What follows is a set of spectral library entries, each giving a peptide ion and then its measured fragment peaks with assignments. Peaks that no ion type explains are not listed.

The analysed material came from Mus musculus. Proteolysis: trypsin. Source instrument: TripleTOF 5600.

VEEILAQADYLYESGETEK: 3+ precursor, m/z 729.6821
(136.073,161) [imm. Y]  (229.119,248) [b_2]
(293.112,135) [internal-YE]  (315.130,84) [internal-QAD]
(358.164,210) [b_3]  (471.243,157) [b_4]
(563.260,319) [y_5]  (584.322,170) [b_5]
(650.299,368) [y_6]  (655.362,197) [b_6]
(761.334,127) [y_7-H2O]  (779.347,534) [y_7]
(783.419,194) [b_7]  (854.457,119) [b_8]
(942.413,999) [y_8]  (969.494,191) [b_9]
(1055.505,160) [y_9]  (1132.540,166) [b_10]
(1245.630,147) [b_11]
Estimated confidence: confident

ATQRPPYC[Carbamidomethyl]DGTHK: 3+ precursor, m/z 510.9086
(110.075,406) [imm. H]  (173.094,244) [b_2]
(284.173,812) [y_2]  (296.136,266) [internal-GTH]
(457.261,447) [b_4]  (557.271,609) [y_5]
(700.273,255) [y_6-NH3]  (717.297,853) [y_6]
(1057.443,528) [y_9-NH3]  (1074.475,999) [y_9]
Estimated confidence: confident

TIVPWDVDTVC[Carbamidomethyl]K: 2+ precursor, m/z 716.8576
(187.148,172) [a_2]  (215.139,716) [b_2]
(307.144,124) [y_2]  (314.207,370) [b_3]
(721.350,121) [y_6]  (836.381,196) [y_7]
(1022.451,253) [y_8]  (1119.515,999) [y_9]
(1218.589,138) [y_10]
Estimated confidence: confident